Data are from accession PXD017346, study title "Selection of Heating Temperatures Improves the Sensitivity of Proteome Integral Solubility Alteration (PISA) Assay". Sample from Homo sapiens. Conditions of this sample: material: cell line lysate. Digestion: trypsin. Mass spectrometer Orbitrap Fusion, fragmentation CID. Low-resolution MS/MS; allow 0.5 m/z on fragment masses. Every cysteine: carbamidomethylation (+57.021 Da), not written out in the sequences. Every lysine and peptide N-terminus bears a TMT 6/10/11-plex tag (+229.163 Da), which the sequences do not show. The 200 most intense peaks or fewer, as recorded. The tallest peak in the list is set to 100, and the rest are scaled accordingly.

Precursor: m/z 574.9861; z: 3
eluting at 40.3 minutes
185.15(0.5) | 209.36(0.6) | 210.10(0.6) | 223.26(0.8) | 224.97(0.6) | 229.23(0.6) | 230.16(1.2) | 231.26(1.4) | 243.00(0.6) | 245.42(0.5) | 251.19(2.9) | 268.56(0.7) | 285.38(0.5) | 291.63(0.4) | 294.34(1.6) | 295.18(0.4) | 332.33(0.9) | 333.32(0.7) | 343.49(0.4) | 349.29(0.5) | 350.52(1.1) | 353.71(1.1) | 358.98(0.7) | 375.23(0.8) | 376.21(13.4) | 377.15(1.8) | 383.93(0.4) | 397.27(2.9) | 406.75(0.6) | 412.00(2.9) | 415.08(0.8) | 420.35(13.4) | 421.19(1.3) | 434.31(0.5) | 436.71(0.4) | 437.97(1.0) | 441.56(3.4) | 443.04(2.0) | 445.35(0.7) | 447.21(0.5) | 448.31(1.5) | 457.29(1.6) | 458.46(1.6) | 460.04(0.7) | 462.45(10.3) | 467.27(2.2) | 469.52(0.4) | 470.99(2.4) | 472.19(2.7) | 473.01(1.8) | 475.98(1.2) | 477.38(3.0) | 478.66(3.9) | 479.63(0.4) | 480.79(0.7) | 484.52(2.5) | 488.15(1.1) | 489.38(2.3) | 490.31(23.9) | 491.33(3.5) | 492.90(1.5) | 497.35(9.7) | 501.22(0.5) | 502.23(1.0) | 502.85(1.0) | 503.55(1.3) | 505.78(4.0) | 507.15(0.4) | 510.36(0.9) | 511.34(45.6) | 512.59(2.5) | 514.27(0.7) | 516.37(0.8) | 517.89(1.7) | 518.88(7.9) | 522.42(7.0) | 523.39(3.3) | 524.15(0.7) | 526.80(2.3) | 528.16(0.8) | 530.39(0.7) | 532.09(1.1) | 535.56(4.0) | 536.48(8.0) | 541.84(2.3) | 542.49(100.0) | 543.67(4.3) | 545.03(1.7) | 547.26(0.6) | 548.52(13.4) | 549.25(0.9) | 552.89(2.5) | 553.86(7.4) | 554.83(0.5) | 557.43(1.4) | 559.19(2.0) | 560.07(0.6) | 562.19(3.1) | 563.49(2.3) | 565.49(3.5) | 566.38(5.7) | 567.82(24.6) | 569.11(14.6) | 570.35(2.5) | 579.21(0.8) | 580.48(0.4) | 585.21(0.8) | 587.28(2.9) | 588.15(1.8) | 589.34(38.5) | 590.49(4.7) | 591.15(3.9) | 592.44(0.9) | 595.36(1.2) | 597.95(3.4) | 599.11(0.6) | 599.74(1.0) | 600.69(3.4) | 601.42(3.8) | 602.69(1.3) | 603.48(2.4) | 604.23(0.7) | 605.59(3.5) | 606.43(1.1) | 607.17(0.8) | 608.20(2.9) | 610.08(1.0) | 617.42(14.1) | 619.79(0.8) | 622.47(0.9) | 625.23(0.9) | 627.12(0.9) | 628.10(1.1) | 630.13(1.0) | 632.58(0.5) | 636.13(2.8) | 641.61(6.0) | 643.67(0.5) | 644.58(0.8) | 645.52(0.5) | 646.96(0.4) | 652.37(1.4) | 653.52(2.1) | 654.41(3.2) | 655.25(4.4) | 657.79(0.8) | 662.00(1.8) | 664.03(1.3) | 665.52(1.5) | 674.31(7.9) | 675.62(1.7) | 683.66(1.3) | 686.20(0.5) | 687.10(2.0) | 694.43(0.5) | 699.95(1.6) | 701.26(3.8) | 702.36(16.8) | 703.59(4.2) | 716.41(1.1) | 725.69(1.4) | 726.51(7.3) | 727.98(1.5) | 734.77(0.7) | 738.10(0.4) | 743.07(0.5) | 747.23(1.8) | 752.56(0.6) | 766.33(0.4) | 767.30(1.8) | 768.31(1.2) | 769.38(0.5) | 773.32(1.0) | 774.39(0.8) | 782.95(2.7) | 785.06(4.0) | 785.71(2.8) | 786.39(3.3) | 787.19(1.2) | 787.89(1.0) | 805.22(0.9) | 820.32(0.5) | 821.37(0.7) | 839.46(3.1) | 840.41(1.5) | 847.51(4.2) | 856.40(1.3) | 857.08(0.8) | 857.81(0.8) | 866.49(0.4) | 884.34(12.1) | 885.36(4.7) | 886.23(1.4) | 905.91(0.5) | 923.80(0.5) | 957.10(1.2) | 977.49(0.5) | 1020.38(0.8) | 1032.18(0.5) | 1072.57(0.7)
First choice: LPNGEPSPDPGGK
Confidence: high
Explained intensity: 20%
Backbone bonds with an ion: 5 of 12
Source protein: TSC22 domain family protein 4 (TSC22D4, Q9Y3Q8)
Protein's organism: Homo sapiens
Residues whose order the peaks leave open: L1-S7
Annotated peaks:
- b8²⁺, 511.34
- y3, 490.31
- y5, 702.36
- b10²⁺, 617.42
- y1, 376.21
- b7²⁺, 462.45
- y3 iso1, 491.33
- y4, 587.28
- y1 iso1, 377.15